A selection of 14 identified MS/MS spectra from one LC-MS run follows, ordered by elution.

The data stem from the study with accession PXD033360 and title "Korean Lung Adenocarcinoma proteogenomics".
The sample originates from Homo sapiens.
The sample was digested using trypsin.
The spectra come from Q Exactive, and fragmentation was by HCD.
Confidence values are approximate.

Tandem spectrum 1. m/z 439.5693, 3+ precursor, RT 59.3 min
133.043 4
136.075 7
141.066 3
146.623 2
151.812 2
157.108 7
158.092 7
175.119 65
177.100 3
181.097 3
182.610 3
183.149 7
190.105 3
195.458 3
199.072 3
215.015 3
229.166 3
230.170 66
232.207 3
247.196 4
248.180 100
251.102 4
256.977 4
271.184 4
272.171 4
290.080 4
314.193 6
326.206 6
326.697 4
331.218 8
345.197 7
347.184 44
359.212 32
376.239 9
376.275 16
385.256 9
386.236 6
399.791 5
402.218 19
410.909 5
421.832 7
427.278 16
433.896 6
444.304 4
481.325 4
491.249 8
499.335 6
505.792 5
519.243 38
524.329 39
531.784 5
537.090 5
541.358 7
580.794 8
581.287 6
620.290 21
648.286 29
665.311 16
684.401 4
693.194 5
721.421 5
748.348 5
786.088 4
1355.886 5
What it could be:
- [+229.1629]-EC[+57.0215]EQPIRR, probability 0.99
Precursor mass error: -0.7 ppm
Backbone bonds with an ion: 7 of 7
Peaks accounted for: 133.043 -> C(cam) immonium; 157.108 -> y(1)-H2O; 158.092 -> y(1)-NH3; 175.119 -> y(1); 230.170 -> whole tag; 271.184 -> y(4)(2+); 314.193 -> y(2)-NH3; 326.697 -> y(5)-NH3(2+); 331.218 -> y(2); 359.212 -> b(1); 427.278 -> y(3)-NH3; 433.896 -> p-NH3(3+); 444.304 -> y(3); 491.249 -> a(2); 519.243 -> b(2); 524.329 -> y(4)-NH3; 541.358 -> y(4); 620.290 -> a(3); 648.286 -> b(3)

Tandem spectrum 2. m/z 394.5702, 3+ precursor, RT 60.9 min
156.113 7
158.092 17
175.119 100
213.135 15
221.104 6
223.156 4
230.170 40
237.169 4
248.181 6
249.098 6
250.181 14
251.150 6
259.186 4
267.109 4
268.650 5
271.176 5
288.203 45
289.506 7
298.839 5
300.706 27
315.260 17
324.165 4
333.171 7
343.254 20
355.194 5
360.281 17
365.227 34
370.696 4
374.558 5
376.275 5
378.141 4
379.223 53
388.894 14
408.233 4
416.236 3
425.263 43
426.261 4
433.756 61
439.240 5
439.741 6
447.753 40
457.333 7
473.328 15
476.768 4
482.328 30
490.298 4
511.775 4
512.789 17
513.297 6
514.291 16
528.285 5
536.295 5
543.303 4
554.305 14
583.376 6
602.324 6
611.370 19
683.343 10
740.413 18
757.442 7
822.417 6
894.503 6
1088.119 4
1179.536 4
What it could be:
- [+229.1629]-LREEHIR, probability 0.99
Precursor mass error: +0.7 ppm
Backbone bonds with an ion: 6 of 6
Peaks accounted for: 158.092 -> y(1)-NH3; 175.119 -> y(1); 213.135 -> y(3)(2+); 223.156 -> int(HI-CO); 230.170 -> whole tag; 249.098 -> int(EH-H2O); 250.181 -> b(2)(2+); 251.150 -> int(HI); 267.109 -> int(EH); 268.650 -> y(4)-H2O(2+); 271.176 -> y(2)-NH3; 288.203 -> y(2); 315.260 -> a(1); 333.171 -> y(5)-H2O(2+); 343.254 -> b(1); 379.223 -> b(4)(2+); 388.894 -> p-NH3(3+); 408.233 -> y(3)-NH3; 425.263 -> y(3); 439.240 -> b(5)-NH3(2+); 447.753 -> b(5)(2+); 482.328 -> b(2)-NH3; 536.295 -> y(4)-H2O; 554.305 -> y(4); 611.370 -> b(3)-NH3; 683.343 -> y(5); 740.413 -> b(4)-NH3; 757.442 -> b(4); 822.417 -> y(6)-NH3; 894.503 -> b(5)

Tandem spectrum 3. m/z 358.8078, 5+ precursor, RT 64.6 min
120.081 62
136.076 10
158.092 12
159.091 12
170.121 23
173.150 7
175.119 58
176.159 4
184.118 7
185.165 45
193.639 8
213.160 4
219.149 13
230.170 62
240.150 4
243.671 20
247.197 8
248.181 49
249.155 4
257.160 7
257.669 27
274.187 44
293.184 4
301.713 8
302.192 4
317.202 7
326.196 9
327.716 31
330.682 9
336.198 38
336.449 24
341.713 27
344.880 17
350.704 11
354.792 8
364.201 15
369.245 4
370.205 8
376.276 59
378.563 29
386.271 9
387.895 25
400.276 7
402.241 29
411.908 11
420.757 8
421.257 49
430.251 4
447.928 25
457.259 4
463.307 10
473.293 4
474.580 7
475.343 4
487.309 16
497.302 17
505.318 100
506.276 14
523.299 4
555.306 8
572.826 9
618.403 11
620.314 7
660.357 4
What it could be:
- [+229.1629]-RQPAPPREAHFVR, probability 0.99
Precursor mass error: -2.0 ppm
Backbone bonds with an ion: 9 of 12
Peaks accounted for: 120.081 -> F immonium; 158.092 -> y(1)-NH3; 175.119 -> y(1); 193.639 -> b(1)(2+); 230.170 -> whole tag; 249.155 -> b(2)-NH3(2+); 257.160 -> y(2)-NH3; 257.669 -> b(2)(2+); 274.187 -> y(2); 341.713 -> b(4)(2+); 344.880 -> b(7)(3+); 370.205 -> y(9)(3+); 386.271 -> b(1); 387.895 -> b(8)(3+); 421.257 -> y(3); 430.251 -> b(6)-NH3(2+); 457.259 -> b(10)(3+); 497.302 -> b(2)-NH3; 506.276 -> y(8)(2+); 572.826 -> b(8)-NH3(2+)

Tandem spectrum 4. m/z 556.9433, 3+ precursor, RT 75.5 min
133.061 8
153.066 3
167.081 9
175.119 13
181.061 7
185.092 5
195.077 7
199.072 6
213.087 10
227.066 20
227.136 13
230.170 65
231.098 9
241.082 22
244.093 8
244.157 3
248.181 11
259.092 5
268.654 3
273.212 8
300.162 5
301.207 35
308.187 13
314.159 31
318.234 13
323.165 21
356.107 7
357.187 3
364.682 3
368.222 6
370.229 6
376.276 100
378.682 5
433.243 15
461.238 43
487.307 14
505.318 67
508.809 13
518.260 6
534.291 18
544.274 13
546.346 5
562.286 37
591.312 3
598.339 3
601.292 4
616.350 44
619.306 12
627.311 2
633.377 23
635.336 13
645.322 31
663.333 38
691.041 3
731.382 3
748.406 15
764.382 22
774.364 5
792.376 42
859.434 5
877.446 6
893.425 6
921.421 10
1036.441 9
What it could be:
- [+229.1629]-AC[+57.0215]TTEEDQEK[+229.1629], probability 0.99
Precursor mass error: +0.2 ppm
Backbone bonds with an ion: 9 of 9
Peaks accounted for: 213.087 -> int(TE-H2O); 230.170 -> whole tag; 231.098 -> int(TE); 241.082 -> int(EE-H2O); 244.093 -> int(DQ); 244.157 -> y(2)-H2O(2+); 259.092 -> int(EE); 273.212 -> a(1); 301.207 -> b(1); 308.187 -> y(3)-H2O(2+); 376.276 -> y(1); 433.243 -> a(2); 461.238 -> b(2); 487.307 -> y(2)-H2O; 505.318 -> y(2); 534.291 -> a(3); 544.274 -> b(3)-H2O; 562.286 -> b(3); 616.350 -> y(3)-NH3; 633.377 -> y(3); 635.336 -> a(4); 645.322 -> b(4)-H2O; 663.333 -> b(4); 731.382 -> y(4)-NH3; 748.406 -> y(4); 764.382 -> a(5); 774.364 -> b(5)-H2O; 792.376 -> b(5); 859.434 -> y(5)-H2O; 877.446 -> y(5); 893.425 -> a(6); 921.421 -> b(6); 1036.441 -> b(7)

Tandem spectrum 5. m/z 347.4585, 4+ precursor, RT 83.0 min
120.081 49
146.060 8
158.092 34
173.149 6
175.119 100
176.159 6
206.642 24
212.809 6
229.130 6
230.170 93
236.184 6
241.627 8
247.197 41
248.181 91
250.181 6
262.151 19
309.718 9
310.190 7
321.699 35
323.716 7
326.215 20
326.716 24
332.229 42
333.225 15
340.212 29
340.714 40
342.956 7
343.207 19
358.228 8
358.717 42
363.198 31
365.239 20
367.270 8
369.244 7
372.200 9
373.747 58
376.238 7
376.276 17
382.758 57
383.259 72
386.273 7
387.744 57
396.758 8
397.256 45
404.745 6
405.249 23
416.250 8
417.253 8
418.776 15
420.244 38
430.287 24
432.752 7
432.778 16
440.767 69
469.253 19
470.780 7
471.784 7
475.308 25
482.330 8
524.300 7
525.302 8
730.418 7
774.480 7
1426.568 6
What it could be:
- [+229.1629]-RIFQIHTSR, probability 0.99
Precursor mass error: -3.3 ppm
Backbone bonds with an ion: 7 of 8
Peaks accounted for: 120.081 -> F immonium; 158.092 -> y(1)-NH3; 175.119 -> y(1); 230.170 -> whole tag; 241.627 -> y(4)-H2O(2+); 250.181 -> b(2)(2+); 262.151 -> y(2); 323.716 -> b(3)(2+); 342.956 -> p-H2O(4+); 363.198 -> y(3); 386.273 -> b(1); 387.744 -> b(4)(2+); 482.330 -> b(2)-NH3; 774.480 -> b(4)

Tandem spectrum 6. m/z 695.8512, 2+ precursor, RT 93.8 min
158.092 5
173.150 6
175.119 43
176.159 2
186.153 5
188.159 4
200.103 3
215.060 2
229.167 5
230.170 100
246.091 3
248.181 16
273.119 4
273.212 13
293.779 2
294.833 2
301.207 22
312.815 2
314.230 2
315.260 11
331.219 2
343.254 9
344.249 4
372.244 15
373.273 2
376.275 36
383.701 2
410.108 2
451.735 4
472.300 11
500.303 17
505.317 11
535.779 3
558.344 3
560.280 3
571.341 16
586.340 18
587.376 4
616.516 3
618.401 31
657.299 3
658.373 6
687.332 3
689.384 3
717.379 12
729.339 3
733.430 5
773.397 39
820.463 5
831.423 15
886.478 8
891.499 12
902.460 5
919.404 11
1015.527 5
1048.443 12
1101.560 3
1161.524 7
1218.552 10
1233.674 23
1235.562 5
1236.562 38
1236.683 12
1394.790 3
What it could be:
- [+229.1629]-LENMNAQADR, probability 0.99
Precursor mass error: +0.4 ppm
Backbone bonds with an ion: 8 of 9
Peaks accounted for: 158.092 -> y(1)-NH3; 175.119 -> y(1); 230.170 -> whole tag; 273.119 -> y(2)-NH3; 315.260 -> a(1); 343.254 -> b(1); 472.300 -> b(2); 558.344 -> a(3); 560.280 -> y(5); 586.340 -> b(3); 657.299 -> y(6)-NH3; 687.332 -> p-NH3(2+); 689.384 -> a(4); 717.379 -> b(4); 831.423 -> b(5); 902.460 -> b(6); 919.404 -> y(8); 1048.443 -> y(9); 1101.560 -> b(8)
Looks chimeric with: [+229.1629]-AAQASDLEK[+229.1629] (2+), giving 372.244 -> b(2); 376.275 -> y(1); 500.303 -> b(3); 505.317 -> y(2); 571.341 -> b(4); 618.401 -> y(3); 658.373 -> b(5); 733.430 -> y(4); 773.397 -> b(6); 820.463 -> y(5); 886.478 -> b(7); 891.499 -> y(6); 1015.527 -> b(8)

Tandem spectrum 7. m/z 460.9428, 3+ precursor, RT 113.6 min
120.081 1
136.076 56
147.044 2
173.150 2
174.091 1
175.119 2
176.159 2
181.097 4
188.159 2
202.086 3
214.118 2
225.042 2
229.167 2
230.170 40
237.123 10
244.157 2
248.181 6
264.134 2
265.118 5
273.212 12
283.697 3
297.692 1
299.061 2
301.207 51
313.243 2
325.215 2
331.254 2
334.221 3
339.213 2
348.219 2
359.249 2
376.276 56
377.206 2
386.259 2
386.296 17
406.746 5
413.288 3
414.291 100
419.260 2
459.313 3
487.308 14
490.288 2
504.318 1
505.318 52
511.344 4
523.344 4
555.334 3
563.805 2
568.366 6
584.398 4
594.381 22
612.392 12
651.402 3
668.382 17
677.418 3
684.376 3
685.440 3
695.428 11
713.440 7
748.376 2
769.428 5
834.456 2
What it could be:
- [+229.1629]-ALPTTYEK[+229.1629], probability 0.99
Precursor mass error: -0.0 ppm
Backbone bonds with an ion: 7 of 7
Peaks accounted for: 136.076 -> Y immonium; 230.170 -> whole tag; 237.123 -> int(TY-CO); 244.157 -> y(2)-H2O(2+); 265.118 -> int(TY); 273.212 -> a(1); 301.207 -> b(1); 359.249 -> y(1)-NH3; 376.276 -> y(1); 386.296 -> a(2); 414.291 -> b(2); 487.308 -> y(2)-H2O; 505.318 -> y(2); 511.344 -> b(3); 584.398 -> a(4); 594.381 -> b(4)-H2O; 612.392 -> b(4); 668.382 -> y(3); 685.440 -> a(5); 695.428 -> b(5)-H2O; 713.440 -> b(5); 769.428 -> y(4)

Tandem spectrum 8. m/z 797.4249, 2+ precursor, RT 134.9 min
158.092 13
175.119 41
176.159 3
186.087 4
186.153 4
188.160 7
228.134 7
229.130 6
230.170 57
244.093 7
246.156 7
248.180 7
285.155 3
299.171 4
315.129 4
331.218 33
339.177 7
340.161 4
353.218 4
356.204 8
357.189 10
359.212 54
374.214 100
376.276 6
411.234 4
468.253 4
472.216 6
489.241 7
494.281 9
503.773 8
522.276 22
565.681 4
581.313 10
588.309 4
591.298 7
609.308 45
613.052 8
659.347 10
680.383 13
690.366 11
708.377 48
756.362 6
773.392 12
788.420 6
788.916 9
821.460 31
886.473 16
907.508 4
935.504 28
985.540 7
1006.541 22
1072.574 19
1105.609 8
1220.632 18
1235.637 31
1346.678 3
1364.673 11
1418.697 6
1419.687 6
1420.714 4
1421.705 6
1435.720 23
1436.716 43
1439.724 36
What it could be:
- [+229.1629]-EYSVLNAVDQAR, probability 0.99
Precursor mass error: -0.6 ppm
Backbone bonds with an ion: 11 of 11
Peaks accounted for: 158.092 -> y(1)-NH3; 175.119 -> y(1); 186.087 -> int(NA); 228.134 -> int(LN); 229.130 -> y(2)-NH3; 230.170 -> whole tag; 244.093 -> int(DQ); 246.156 -> y(2); 285.155 -> int(NAV); 299.171 -> int(LNA); 315.129 -> int(DQA); 331.218 -> a(1); 356.204 -> y(3)-H2O; 357.189 -> y(3)-NH3; 359.212 -> b(1); 374.214 -> y(3); 472.216 -> y(4)-NH3; 489.241 -> y(4); 494.281 -> a(2); 522.276 -> b(2); 581.313 -> a(3); 588.309 -> y(5); 591.298 -> b(3)-H2O; 609.308 -> b(3); 659.347 -> y(6); 680.383 -> a(4); 690.366 -> b(4)-H2O; 708.377 -> b(4); 756.362 -> y(7)-NH3; 773.392 -> y(7); 788.420 -> p-H2O(2+); 788.916 -> p-NH3(2+); 821.460 -> b(5); 886.473 -> y(8); 907.508 -> a(6); 935.504 -> b(6); 985.540 -> y(9); 1006.541 -> b(7); 1072.574 -> y(10); 1105.609 -> b(8); 1220.632 -> b(9); 1235.637 -> y(11)

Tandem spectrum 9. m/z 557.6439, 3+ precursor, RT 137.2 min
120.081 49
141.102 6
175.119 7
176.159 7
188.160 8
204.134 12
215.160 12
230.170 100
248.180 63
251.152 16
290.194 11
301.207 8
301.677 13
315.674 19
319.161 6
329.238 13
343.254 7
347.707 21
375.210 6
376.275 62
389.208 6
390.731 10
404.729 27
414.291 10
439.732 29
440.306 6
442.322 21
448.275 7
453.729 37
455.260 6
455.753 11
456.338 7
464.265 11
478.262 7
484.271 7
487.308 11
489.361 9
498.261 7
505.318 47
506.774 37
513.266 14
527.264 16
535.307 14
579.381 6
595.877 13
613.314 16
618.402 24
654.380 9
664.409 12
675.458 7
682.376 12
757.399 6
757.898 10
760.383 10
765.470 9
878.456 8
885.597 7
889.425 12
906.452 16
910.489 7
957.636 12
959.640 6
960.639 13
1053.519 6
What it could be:
- [+229.1629]-RDEFEFLEK[+229.1629], probability 0.99
Precursor mass error: +1.0 ppm
Backbone bonds with an ion: 7 of 8
Peaks accounted for: 120.081 -> F immonium; 230.170 -> whole tag; 251.152 -> b(2)(2+); 315.674 -> b(3)(2+); 376.275 -> y(1); 389.208 -> b(4)(2+); 453.729 -> b(5)(2+); 484.271 -> b(2)-NH3; 487.308 -> y(2)-H2O; 505.318 -> y(2); 527.264 -> b(6)(2+); 613.314 -> b(3)-NH3; 618.402 -> y(3); 760.383 -> b(4)-NH3; 765.470 -> y(4); 878.456 -> a(5); 889.425 -> b(5)-NH3; 906.452 -> b(5); 1053.519 -> b(6)

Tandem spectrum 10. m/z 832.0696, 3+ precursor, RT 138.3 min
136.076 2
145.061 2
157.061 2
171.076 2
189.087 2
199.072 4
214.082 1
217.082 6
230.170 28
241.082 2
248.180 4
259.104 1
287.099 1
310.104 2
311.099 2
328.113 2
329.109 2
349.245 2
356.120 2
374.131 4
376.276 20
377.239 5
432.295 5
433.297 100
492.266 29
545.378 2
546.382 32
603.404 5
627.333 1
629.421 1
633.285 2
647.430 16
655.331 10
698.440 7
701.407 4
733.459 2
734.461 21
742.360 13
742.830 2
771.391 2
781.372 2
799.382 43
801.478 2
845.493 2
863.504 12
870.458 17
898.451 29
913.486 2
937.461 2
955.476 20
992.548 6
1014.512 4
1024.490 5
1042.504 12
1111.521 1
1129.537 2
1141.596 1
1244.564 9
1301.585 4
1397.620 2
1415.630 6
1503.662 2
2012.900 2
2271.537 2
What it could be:
- [+229.1629]-FDYSGVGSSDGNSEESTLGK[+229.1629], probability 0.99
Precursor mass error: -1.7 ppm
Backbone bonds with an ion: 19 of 19
Peaks accounted for: 136.076 -> Y immonium; 145.061 -> int(SG); 171.076 -> int(ST-H2O); 189.087 -> int(ST); 199.072 -> int(SE-H2O); 217.082 -> int(SE); 230.170 -> whole tag; 259.104 -> int(GNS); 287.099 -> int(DGN); 349.245 -> a(1); 374.131 -> int(SDGN); 376.276 -> y(1); 377.239 -> b(1); 433.297 -> y(2); 492.266 -> b(2); 546.382 -> y(3); 627.333 -> a(3); 629.421 -> y(4)-H2O; 647.430 -> y(4); 655.331 -> b(3); 734.461 -> y(5); 742.360 -> b(4); 771.391 -> a(5); 781.372 -> b(5)-H2O; 799.382 -> b(5); 845.493 -> y(6)-H2O; 863.504 -> y(6); 870.458 -> a(6); 898.451 -> b(6); 937.461 -> b(7)-H2O; 955.476 -> b(7); 992.548 -> y(7); 1014.512 -> a(8); 1024.490 -> b(8)-H2O; 1042.504 -> b(8); 1111.521 -> b(9)-H2O; 1129.537 -> b(9); 1244.564 -> b(10); 1301.585 -> b(11); 1397.620 -> b(12)-H2O; 1415.630 -> b(12)

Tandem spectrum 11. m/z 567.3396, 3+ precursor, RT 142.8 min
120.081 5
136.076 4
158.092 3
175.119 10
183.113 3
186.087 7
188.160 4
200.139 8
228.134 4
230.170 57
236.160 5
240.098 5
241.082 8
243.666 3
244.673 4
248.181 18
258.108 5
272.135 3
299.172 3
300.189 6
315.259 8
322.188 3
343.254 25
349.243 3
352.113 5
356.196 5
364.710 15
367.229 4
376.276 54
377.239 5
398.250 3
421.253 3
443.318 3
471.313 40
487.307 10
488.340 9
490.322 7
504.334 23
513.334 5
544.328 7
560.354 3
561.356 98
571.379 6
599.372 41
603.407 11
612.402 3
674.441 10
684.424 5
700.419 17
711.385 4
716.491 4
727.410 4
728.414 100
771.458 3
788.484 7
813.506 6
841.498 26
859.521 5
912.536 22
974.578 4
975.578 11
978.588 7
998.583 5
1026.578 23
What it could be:
- [+229.1629]-LQQELANIGQK[+229.1629], probability 0.99
Precursor mass error: -3.8 ppm
Backbone bonds with an ion: 10 of 10
Peaks accounted for: 158.092 -> int(AN-CO); 186.087 -> int(AN); 200.139 -> int(NI-CO); 228.134 -> int(NI); 230.170 -> whole tag; 240.098 -> int(QE-H2O); 258.108 -> int(QE); 299.172 -> int(LAN); 315.259 -> a(1); 343.254 -> b(1); 376.276 -> y(1); 443.318 -> a(2); 471.313 -> b(2); 487.307 -> y(2)-NH3; 504.334 -> y(2); 544.328 -> y(3)-NH3; 561.356 -> y(3); 571.379 -> a(3); 599.372 -> b(3); 674.441 -> y(4); 700.419 -> a(4); 711.385 -> b(4)-NH3; 728.414 -> b(4); 771.458 -> y(5)-NH3; 788.484 -> y(5); 813.506 -> a(5); 841.498 -> b(5); 859.521 -> y(6); 912.536 -> b(6); 998.583 -> a(7); 1026.578 -> b(7)

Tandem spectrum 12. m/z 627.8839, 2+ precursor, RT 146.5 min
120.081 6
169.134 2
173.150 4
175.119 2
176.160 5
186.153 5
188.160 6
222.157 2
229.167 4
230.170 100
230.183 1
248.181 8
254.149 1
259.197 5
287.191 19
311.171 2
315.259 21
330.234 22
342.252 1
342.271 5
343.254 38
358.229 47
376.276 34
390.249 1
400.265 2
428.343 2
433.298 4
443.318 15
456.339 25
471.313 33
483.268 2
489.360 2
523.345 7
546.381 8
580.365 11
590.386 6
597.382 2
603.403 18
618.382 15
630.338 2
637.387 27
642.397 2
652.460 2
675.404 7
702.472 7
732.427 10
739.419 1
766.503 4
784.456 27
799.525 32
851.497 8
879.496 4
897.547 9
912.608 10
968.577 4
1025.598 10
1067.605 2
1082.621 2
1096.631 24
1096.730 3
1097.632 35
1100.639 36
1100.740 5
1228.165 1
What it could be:
- [+229.1629]-GAIFGGFK[+229.1629], probability 0.99
Precursor mass error: -0.4 ppm
Backbone bonds with an ion: 7 of 7
Peaks accounted for: 120.081 -> F immonium; 230.170 -> whole tag; 259.197 -> a(1); 287.191 -> b(1); 330.234 -> a(2); 358.229 -> b(2); 376.276 -> y(1); 443.318 -> a(3); 471.313 -> b(3); 523.345 -> y(2); 580.365 -> y(3); 590.386 -> a(4); 618.382 -> b(4); 637.387 -> y(4); 675.404 -> b(5); 732.427 -> b(6); 784.456 -> y(5); 851.497 -> a(7); 879.496 -> b(7); 897.547 -> y(6); 968.577 -> y(7)

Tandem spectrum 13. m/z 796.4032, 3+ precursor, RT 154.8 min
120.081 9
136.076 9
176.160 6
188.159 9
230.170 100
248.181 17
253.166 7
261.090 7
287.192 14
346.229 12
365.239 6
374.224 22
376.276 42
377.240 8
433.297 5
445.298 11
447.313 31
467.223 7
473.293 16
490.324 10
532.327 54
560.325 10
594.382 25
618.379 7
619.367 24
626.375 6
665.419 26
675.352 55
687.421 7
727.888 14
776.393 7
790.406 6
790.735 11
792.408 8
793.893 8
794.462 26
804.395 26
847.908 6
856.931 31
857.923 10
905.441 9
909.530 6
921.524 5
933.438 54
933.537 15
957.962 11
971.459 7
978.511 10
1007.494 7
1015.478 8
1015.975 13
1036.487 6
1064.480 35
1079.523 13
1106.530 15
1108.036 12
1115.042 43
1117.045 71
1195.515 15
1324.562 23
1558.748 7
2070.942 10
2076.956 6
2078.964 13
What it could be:
- [+229.1629]-GSVSDEEMMELREAFAK[+229.1629], probability 0.99
Precursor mass error: -1.5 ppm
Backbone bonds with an ion: 15 of 16
Peaks accounted for: 120.081 -> F immonium; 230.170 -> whole tag; 261.090 -> int(EM); 287.192 -> b(1); 346.229 -> a(2); 374.224 -> b(2); 376.276 -> y(1); 445.298 -> a(3); 447.313 -> y(2); 473.293 -> b(3); 532.327 -> y(7)(2+); 560.325 -> b(4); 594.382 -> y(3); 665.419 -> y(4); 675.352 -> b(5); 727.888 -> y(10)(2+); 790.406 -> p-H2O(3+); 790.735 -> p-NH3(3+); 792.408 -> y(11)(2+); 794.462 -> y(5); 804.395 -> b(6); 856.931 -> y(12)(2+); 905.441 -> y(13)-H2O(2+); 933.438 -> b(7); 933.537 -> y(6)-NH3; 957.962 -> y(14)(2+); 1007.494 -> y(15)(2+); 1036.487 -> a(8); 1064.480 -> b(8); 1195.515 -> b(9); 1324.562 -> b(10)

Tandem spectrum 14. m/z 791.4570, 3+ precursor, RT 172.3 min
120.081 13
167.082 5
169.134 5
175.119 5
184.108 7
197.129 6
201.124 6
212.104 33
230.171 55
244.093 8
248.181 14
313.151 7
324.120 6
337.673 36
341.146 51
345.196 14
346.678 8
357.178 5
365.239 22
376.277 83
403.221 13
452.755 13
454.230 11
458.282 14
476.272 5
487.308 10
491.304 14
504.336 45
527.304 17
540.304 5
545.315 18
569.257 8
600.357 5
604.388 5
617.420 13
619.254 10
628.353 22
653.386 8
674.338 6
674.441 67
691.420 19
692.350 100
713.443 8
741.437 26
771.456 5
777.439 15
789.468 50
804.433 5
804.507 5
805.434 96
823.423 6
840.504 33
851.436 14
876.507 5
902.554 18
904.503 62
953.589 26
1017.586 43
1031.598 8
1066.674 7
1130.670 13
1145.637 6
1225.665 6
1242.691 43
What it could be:
- [+229.1629]-DLSM[+15.9949]IVLLPNEIDGLQK[+229.1629], probability 0.99
Precursor mass error: +2.2 ppm
Backbone bonds with an ion: 16 of 16
Peaks accounted for: 184.108 -> int(PN-CO); 201.124 -> int(LS); 212.104 -> int(PN); 230.171 -> whole tag; 244.093 -> int(NE); 341.146 -> int(PNE); 345.196 -> b(1); 357.178 -> int(NEI); 376.277 -> y(1); 454.230 -> int(LPNE); 458.282 -> b(2); 487.308 -> y(2)-NH3; 504.336 -> y(2); 527.304 -> b(3)-H2O; 545.315 -> b(3); 569.257 -> int(PNEID); 617.420 -> y(3); 628.353 -> b(4)-CH4SO; 674.338 -> b(4)-H2O; 674.441 -> y(4); 692.350 -> b(4); 741.437 -> b(5)-CH4SO; 771.456 -> y(5)-H2O; 777.439 -> a(5); 789.468 -> y(5); 805.434 -> b(5); 840.504 -> b(6)-CH4SO; 876.507 -> a(6); 902.554 -> y(6); 904.503 -> b(6); 953.589 -> b(7)-CH4SO; 1017.586 -> b(7); 1031.598 -> y(7); 1066.674 -> b(8)-CH4SO; 1130.670 -> b(8); 1145.637 -> y(8); 1225.665 -> y(9)-NH3; 1242.691 -> y(9)